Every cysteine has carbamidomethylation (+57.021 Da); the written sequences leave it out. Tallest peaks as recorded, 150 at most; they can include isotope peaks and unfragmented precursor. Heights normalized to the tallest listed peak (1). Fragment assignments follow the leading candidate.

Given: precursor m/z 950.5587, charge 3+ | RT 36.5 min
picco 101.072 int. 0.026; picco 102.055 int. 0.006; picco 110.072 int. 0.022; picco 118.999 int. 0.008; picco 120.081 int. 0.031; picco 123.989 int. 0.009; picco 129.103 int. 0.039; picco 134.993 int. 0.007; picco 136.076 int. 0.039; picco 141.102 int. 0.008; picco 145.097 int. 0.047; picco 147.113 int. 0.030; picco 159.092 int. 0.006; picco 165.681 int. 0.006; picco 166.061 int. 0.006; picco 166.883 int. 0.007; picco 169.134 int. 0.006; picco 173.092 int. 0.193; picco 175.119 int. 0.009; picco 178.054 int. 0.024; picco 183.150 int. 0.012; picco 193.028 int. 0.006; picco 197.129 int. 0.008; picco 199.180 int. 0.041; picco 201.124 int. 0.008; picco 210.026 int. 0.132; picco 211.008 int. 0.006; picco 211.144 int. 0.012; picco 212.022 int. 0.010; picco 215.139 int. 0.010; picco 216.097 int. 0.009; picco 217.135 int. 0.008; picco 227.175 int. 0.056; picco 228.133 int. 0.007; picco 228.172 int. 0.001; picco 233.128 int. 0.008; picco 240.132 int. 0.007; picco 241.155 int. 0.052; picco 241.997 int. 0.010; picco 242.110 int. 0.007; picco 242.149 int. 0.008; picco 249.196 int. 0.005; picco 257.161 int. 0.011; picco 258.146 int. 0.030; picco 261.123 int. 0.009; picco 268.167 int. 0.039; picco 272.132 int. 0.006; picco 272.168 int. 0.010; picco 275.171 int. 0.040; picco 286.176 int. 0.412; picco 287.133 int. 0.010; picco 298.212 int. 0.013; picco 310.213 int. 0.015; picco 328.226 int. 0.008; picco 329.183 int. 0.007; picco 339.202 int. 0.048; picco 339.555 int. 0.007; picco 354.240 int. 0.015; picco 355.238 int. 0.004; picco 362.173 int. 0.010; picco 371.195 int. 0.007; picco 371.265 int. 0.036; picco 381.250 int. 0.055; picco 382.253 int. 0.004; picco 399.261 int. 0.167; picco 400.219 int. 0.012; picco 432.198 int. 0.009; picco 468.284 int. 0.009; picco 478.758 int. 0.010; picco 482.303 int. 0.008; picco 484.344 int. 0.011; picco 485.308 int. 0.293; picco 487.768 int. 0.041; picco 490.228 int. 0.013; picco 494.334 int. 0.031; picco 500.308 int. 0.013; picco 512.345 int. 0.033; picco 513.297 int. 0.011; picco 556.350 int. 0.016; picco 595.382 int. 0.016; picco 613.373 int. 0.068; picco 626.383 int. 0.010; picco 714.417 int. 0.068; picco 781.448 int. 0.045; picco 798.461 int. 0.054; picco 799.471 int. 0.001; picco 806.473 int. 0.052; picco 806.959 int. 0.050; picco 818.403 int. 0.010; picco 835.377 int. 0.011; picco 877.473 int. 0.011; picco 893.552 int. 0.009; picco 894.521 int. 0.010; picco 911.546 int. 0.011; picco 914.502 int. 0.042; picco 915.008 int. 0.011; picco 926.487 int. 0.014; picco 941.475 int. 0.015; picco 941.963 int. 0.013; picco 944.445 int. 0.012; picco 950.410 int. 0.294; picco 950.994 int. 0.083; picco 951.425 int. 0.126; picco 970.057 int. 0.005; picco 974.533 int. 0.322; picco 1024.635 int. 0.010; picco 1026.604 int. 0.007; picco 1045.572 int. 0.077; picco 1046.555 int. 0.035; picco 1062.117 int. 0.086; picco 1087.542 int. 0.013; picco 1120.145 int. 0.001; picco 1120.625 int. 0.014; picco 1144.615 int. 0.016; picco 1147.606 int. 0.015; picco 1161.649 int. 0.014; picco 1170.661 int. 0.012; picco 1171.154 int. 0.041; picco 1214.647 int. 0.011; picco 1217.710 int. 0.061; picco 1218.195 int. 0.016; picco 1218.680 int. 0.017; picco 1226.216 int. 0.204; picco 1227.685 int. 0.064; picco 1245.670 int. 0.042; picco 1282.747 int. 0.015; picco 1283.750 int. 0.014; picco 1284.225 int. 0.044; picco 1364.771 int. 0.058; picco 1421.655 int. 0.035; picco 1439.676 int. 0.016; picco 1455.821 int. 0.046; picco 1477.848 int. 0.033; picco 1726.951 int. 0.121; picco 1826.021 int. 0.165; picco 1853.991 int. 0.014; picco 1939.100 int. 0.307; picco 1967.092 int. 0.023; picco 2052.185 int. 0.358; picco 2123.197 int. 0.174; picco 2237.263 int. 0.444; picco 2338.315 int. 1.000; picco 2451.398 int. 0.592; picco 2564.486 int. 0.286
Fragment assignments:
147.113 y1 +K
275.171 y2 +Q
485.308 y4 +PL
556.350 y5 +A
613.373 y6 +G
714.417 y7 +T
877.473 y8 +Y
974.533 y9 +P
487.768 y9^2
1045.572 y10 +A
1245.670 y12 +TV
1455.821 y14 +PI
806.473 y15^2 +R
1726.951 y16 +D
1826.021 y17 +V
1939.100 y18 +I
970.057 y18^2
2052.185 y19 +L
1026.604 y19^2
1062.117 y20^2 +A
2338.315 y22 +TN
2451.398 y23 +L
1226.216 y23^2
2564.486 y24 +L
1282.747 y24^2
173.092 b2 +TA
286.176 b3 +L
399.261 b4 +L
512.345 b5 +L
911.546 b9
1024.635 b10 +I
129.103 y1-H2O
257.161 y2-H2O
258.146 y2-NH3
468.284 y4-NH3
478.758 y9-H2O^2
1227.685 y12-H2O
268.167 b3-H2O
381.250 b4-H2O
494.334 b5-H2O
595.382 b6-H2O
781.448 b8-NH3
893.552 b9-H2O
894.521 b9-NH3
145.097 a2
371.265 a4
183.150 PI-CO internal
197.129 LT-H2O internal
199.180 LL-CO internal
201.124 TV internal
211.144 PI internal
215.139 LT internal
216.097 TN internal
227.175 LL internal
233.128 PY-CO internal
242.149 LQ internal
261.123 PY internal
287.133 TNA internal
298.212 ALL internal
310.213 LLT-H2O internal
328.226 LLT internal
329.183 LTN internal
339.202 PLQ internal
362.173 PYT internal
400.219 LTNA internal
490.228 PYTGA internal
101.072 imm(Q)
136.076 imm(Y)
382.253 b4-H2O iso1
Sequences that fit:
  TALLLTNALIVDRPITVAPYTGAPLQK, confident
Modified residues: none
Elemental formula: C131H221N33O37
Calculated monoisotopic mass: 2848.6426 Da
Mass error: +4.1 ppm
Bond coverage: 21 of 26
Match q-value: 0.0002
Measured neutral mass: 2848.654 Da

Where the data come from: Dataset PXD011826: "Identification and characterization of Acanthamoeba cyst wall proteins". The sample material stems from Acanthamoeba castellanii str. Neff. Conditions of this sample: strain: Neff; material: purified mature cyst walls. Digestion protease: trypsin.